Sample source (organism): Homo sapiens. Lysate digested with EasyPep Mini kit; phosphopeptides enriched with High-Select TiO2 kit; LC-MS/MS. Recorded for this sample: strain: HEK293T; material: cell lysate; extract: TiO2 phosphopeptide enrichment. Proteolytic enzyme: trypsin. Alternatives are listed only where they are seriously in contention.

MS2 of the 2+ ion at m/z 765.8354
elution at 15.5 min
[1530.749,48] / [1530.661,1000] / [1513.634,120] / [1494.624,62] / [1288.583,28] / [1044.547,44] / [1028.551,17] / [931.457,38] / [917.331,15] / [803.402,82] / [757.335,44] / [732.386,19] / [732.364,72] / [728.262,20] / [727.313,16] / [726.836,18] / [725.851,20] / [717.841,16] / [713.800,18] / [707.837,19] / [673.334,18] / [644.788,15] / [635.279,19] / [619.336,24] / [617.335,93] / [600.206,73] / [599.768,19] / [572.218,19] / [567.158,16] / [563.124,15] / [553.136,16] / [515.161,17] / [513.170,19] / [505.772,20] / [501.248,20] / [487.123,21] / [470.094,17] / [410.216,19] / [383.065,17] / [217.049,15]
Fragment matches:
* 617.335 = y5
* 732.364 = y6
* 803.402 = y7
* 931.457 = y8
* 1044.547 = y9
* 487.123 = b3
* 600.206 = b4
* 728.262 = b5
* 635.279 = y10-H2O(2+)
* 470.094 = b3-NH3
* 1530.661 = precursor
Ranked matches:
- NEY[Phospho]LQADEANKR, probability 90%
Modifications: phosphorylation on Y3; Elemental formula: C60H96N19O26P; Monoisotopic mass: 1529.6512 Da; Precursor error: +3.3 ppm; Share of listed intensity explained: 67%; Bonds covered: 5 of 11; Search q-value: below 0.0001; Protein's organism: Homo sapiens; Precursor neutral mass: 1529.656 Da